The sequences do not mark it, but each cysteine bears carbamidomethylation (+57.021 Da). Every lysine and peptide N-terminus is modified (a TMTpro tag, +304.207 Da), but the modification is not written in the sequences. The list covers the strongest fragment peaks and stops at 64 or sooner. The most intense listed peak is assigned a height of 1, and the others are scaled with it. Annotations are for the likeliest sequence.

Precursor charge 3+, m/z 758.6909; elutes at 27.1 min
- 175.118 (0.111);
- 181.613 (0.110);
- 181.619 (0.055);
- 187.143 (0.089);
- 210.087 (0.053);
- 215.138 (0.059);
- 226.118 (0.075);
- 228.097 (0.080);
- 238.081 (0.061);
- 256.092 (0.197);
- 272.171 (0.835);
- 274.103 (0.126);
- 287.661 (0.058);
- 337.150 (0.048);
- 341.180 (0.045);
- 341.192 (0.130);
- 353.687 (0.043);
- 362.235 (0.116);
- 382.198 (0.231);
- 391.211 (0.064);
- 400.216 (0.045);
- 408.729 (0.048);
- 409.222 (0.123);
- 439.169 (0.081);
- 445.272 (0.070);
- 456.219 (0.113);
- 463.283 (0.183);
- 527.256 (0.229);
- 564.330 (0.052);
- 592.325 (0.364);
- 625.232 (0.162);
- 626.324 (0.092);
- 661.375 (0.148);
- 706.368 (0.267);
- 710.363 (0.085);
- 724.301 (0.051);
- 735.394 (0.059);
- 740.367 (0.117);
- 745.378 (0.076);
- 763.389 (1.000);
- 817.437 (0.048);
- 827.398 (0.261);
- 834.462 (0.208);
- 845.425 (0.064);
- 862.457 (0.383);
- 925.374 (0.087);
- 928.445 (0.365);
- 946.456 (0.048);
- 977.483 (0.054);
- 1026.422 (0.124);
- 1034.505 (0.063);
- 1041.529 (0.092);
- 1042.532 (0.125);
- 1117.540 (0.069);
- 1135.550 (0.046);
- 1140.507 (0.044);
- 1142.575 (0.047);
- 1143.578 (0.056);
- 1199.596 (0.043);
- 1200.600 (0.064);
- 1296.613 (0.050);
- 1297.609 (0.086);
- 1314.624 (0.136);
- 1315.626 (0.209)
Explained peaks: y(1) +R (175.12); y(2) +P (272.17); y(3) +S[+79.9663] (439.17); y(5) +AD (625.23); y(6) +V (724.30); y(8) +SN (925.37); y(9) +T (1026.42); b(1) +G (362.24); b(2) +T (463.28); b(3) +E (592.33); b(4) +N (706.37); b(5) +G (763.39); b(6) +V (862.46); y(3)-98 (341.19); y(4)-98 (456.22); y(5)-98 (527.26); y(6)-98 (626.32); y(7)-98 (740.37); y(8)-98 (827.40); y(9)-98 (928.45); y(10)-98 (1041.53); y(11)-98 (1142.58); y(12)-98 (1199.60); b(2)-18 (445.27); b(5)-18 (745.38); b(6)-17 (845.43); b(9)-17 (1117.54); a(3) (564.33); a(5) (735.39); a(6) (834.46); int(TL-28) (187.14); int(TL) (215.14); y(10)-98 13C (1042.53); y(11)-98 13C (1143.58); y(12)-98 13C (1200.60)
Rank 1: GTENGVNGTLTSNVADS[+79.9663]PR as its M+1 isotope
Match confidence: strong, 90%
PTMs: phosphorylation on S17
Matched intensity: 72%
Backbone bonds with an ion: 13 of 18
Measured neutral mass: 2273.051 Da (M+1 peak)

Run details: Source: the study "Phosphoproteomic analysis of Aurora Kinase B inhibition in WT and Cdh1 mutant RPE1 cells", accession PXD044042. Species of origin: Homo sapiens. Recorded for this sample: strain: RPE1; material: cells; tmt mix: wild type and Cdh1 mutant, barasertib and untreated. Digestion enzyme: trypsin. Mass spectrometer: Orbitrap Eclipse. Fragmentation method: HCD.